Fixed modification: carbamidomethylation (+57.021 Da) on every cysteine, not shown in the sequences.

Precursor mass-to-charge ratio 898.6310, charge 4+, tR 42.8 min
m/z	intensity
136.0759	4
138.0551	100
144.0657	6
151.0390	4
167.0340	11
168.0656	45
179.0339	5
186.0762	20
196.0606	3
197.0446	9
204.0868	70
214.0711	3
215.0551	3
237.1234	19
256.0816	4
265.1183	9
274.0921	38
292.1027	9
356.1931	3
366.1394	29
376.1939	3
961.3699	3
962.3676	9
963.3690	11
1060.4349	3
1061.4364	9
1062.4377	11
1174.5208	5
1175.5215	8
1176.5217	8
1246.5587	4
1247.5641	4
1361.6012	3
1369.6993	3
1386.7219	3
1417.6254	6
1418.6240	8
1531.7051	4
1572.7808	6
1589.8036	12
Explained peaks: no ion series assigned
Match: unassigned

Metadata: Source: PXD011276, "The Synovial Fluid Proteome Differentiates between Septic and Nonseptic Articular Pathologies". The sample analysed here came from Equus caballus. Digestion was done with trypsin. Spectrometer: Q Exactive.